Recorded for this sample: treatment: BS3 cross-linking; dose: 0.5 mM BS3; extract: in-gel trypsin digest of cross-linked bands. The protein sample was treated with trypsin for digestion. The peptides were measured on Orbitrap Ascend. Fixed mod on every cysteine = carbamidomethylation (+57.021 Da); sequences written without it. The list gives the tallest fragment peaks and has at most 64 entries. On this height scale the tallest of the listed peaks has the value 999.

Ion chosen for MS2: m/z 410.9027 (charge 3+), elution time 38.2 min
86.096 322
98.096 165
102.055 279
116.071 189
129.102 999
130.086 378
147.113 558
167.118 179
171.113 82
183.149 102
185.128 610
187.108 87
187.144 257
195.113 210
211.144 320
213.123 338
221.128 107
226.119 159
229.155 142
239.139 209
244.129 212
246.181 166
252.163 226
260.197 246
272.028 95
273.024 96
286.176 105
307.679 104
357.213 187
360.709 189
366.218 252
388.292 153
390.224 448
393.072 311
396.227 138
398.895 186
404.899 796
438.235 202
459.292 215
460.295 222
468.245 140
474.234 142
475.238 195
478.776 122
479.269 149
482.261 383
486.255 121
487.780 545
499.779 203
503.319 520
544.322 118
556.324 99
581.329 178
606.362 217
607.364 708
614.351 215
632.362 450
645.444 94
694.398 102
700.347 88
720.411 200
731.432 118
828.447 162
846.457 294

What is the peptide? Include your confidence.
[+42.0106]-TLKDVEDKIK
Assignment confidence: 90%
Other contenders: none in contention

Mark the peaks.
147.113 [y1]; 260.197 [y2]; 388.292 [y3]; 503.319 [y4]; 252.163 [y4^2]; 632.362 [y5]; 731.432 [y6]; 366.218 [y6^2]; 846.457 [y7]; 487.780 [y8^2]; 544.322 [y9^2]; 486.255 [b8^2]; 129.102 [y1-H2O]; 130.086 [y1-NH3]; 614.351 [y5-H2O]; 307.679 [y5-H2O^2]; 357.213 [y6-H2O^2]; 828.447 [y7-H2O]; 478.776 [y8-H2O^2]; 479.269 [y8-NH3^2]; 239.139 [b2-H2O]; 482.261 [b4-H2O]; 581.329 [b5-H2O]; 116.071 [a1]; 229.155 [a2]; 404.899 [parent-H2O^3]; 244.129 [internal-KD]; 86.096 [imm. L/I]; 102.055 [imm. E]

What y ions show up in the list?
y1, y2, y3, y4, y5, y6, y7, y8 and y9.

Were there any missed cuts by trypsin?
After K3 and K8; 2 in total.